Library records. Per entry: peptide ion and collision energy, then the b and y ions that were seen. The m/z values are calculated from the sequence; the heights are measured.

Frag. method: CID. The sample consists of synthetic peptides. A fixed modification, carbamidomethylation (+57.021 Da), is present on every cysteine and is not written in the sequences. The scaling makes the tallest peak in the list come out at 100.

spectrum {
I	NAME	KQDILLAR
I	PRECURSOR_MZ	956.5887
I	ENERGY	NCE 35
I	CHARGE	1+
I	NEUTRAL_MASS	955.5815
359.240=2 = y_3
372.188=3 = b_3
472.324=4 = y_4
485.272=3 = b_4
585.408=100 = y_5
598.356=6 = b_5
700.435=12 = y_6
711.440=10 = b_6
782.477=27 = b_7
828.494=9 = y_7
}

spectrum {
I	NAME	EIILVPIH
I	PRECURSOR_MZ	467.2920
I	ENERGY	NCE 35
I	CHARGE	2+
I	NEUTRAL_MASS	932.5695
156.077=8 = y_1
243.134=10 = b_2
269.161=6 = y_2
289.687=1 = y_5^2+
346.229=12 = y_6^2+
356.218=8 = b_3
366.214=100 = y_3
402.771=3 = y_7^2+
568.370=5 = b_5
578.366=28 = y_5
691.450=19 = y_6
}

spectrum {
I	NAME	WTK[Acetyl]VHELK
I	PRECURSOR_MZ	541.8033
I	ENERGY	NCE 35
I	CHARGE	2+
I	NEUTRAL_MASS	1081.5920
260.197=32 = y_2
288.134=26 = b_2
313.187=3 = y_5^2+
347.687=3 = b_5^2+
389.239=30 = y_3
398.240=16 = y_6^2+
412.208=13 = b_6^2+
448.764=26 = y_7^2+
458.240=26 = b_3
468.751=26 = b_7^2+
526.298=82 = y_4
557.308=15 = b_4
625.367=52 = y_5
694.367=31 = b_5
795.472=100 = y_6
823.410=41 = b_6
896.520=30 = y_7
936.494=54 = b_7
}

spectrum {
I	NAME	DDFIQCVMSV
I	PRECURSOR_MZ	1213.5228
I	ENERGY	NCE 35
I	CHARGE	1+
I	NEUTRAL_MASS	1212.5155
378.130=1 = b_3
491.214=2 = b_4
595.258=7 = y_5
619.272=3 = b_5
723.316=11 = y_6
779.303=17 = b_6
836.400=3 = y_7
878.371=62 = b_7
983.469=4 = y_8
1009.412=100 = b_8
1096.444=84 = b_9
1098.496=1 = y_9
}

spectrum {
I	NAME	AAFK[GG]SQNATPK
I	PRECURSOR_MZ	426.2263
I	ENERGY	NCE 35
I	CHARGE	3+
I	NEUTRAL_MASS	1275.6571
143.081=10 = b_2
147.113=1 = y_1
208.629=1 = y_4^2+
244.166=10 = y_2
265.650=2 = y_5^2+
266.648=2 = b_4^2+
290.150=3 = b_3
329.680=7 = y_6^2+
345.213=11 = y_3
373.196=25 = y_7^2+
374.193=7 = b_6^2+
416.250=12 = y_4
466.733=7 = b_8^2+
494.265=24 = y_8^2+
517.257=6 = b_9^2+
530.293=22 = y_5
532.288=10 = b_4
565.783=1 = b_10^2+
567.799=100 = y_9^2+
603.317=8 = y_10^2+
619.320=3 = b_5
745.384=2 = y_7
}

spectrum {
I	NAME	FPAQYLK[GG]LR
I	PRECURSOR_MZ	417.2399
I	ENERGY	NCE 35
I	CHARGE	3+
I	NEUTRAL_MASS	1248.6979
175.119=8 = y_1
245.128=6 = b_2
265.674=11 = y_3^2+
288.203=56 = y_2
316.166=2 = b_3
322.216=12 = y_4^2+
403.748=8 = y_5^2+
444.224=16 = b_4
467.777=5 = y_6^2+
481.758=9 = b_7^2+
503.296=37 = y_7^2+
530.341=87 = y_3
538.300=1 = b_8^2+
551.822=100 = y_8^2+
607.287=56 = b_5
643.425=9 = y_4
720.372=12 = b_6
806.488=5 = y_5
}

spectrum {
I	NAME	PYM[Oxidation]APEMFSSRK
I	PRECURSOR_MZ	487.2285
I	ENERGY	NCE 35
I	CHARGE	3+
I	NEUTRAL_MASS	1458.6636
147.113=5 = y_1
239.143=5 = y_4^2+
261.123=19 = b_2
303.214=5 = y_2
312.677=33 = y_5^2+
378.197=52 = y_6^2+
390.246=14 = y_3
408.159=49 = b_3
442.718=16 = y_7^2+
477.278=100 = y_4
479.196=27 = b_4
491.245=5 = y_8^2+
526.763=41 = y_9^2+
576.249=5 = b_5
600.281=81 = y_10^2+
624.346=67 = y_5
657.286=13 = b_11^2+
681.813=75 = y_11^2+
705.291=62 = b_6
755.387=16 = y_6
836.332=30 = b_7
884.429=3 = y_7
981.482=3 = y_8
983.400=2 = b_8
}

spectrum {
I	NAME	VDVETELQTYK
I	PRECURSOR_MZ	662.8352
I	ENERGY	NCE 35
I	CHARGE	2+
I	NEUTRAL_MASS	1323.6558
215.103=11 = b_2
310.176=14 = y_2
314.171=18 = b_3
326.687=1 = y_5^2+
411.224=51 = y_3
441.732=2 = y_7^2+
443.214=29 = b_4
506.253=2 = y_8^2+
539.282=50 = y_4
544.261=13 = b_5
555.787=47 = y_9^2+
613.301=2 = y_10^2+
652.366=46 = y_5
673.304=13 = b_6
781.409=46 = y_6
786.388=27 = b_7
882.457=100 = y_7
914.447=28 = b_8
1011.499=70 = y_8
1015.494=11 = b_9
1110.568=41 = y_9
1178.558=9 = b_10
1225.595=6 = y_10
}

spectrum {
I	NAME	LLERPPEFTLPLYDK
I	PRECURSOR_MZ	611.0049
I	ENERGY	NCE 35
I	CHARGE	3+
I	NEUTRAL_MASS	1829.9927
227.175=6 = b_2
318.174=3 = y_5^2+
356.218=2 = b_3
374.716=2 = y_6^2+
418.237=2 = b_7^2+
491.771=5 = b_8^2+
498.774=4 = y_8^2+
512.319=1 = b_4
542.295=11 = b_9^2+
598.837=19 = b_10^2+
635.340=27 = y_5
660.348=2 = y_11^2+
738.398=6 = y_12^2+
748.424=4 = y_6
802.920=100 = y_13^2+
835.467=3 = b_7
849.472=4 = y_7
859.462=12 = y_14^2+
982.536=1 = b_8
996.540=2 = y_8
1083.583=2 = b_9
1196.667=2 = b_10
}

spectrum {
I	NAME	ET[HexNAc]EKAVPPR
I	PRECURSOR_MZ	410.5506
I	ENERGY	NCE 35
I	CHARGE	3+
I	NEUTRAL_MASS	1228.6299
175.119=4 = y_1
234.650=5 = y_4^2+
270.169=5 = y_5^2+
272.172=6 = y_2
334.216=15 = y_6^2+
346.161=2 = b_4^2+
369.224=100 = y_3
381.679=17 = b_5^2+
398.737=65 = y_7^2+
431.214=26 = b_6^2+
434.177=1 = b_2
479.740=54 = b_7^2+
528.266=4 = b_8^2+
539.330=6 = y_5
550.801=5 = y_8^2+
563.220=1 = b_3
667.425=2 = y_6
691.314=4 = b_4
762.352=1 = b_5
}

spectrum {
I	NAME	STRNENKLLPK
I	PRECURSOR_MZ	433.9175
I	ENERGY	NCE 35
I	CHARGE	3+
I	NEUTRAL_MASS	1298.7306
147.113=16 = y_1
173.098=1 = b_3^2+
189.087=2 = b_2
230.119=2 = b_4^2+
244.166=27 = y_2
294.640=11 = b_5^2+
299.718=7 = y_5^2+
345.188=3 = b_3
351.662=5 = b_6^2+
357.250=81 = y_3
415.709=29 = b_7^2+
421.261=19 = y_7^2+
459.231=6 = b_4
470.334=36 = y_4
472.251=47 = b_8^2+
478.282=4 = y_8^2+
528.793=100 = b_9^2+
556.333=11 = y_9^2+
577.320=42 = b_10^2+
588.274=38 = b_5
598.429=10 = y_5
606.857=4 = y_10^2+
702.317=13 = b_6
712.472=4 = y_6
830.411=3 = b_7
1056.580=2 = b_9
}

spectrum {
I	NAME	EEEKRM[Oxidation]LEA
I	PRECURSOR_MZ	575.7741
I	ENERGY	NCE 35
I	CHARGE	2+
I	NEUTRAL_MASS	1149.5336
219.098=9 = y_2
259.092=9 = b_2
382.210=36 = y_6^2+
446.731=55 = y_7^2+
479.217=27 = y_4
511.253=18 = y_8^2+
516.230=9 = b_4
531.250=100 = b_8^2+
635.318=18 = y_5
763.413=18 = y_6
892.456=18 = y_7
932.451=9 = b_7
}

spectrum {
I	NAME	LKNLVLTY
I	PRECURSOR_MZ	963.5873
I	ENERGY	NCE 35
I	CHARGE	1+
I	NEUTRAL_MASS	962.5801
356.229=3 = b_3
469.313=9 = b_4
568.382=49 = b_5
608.365=2 = y_5
681.466=85 = b_6
722.408=2 = y_6
782.513=100 = b_7
850.503=2 = y_7
}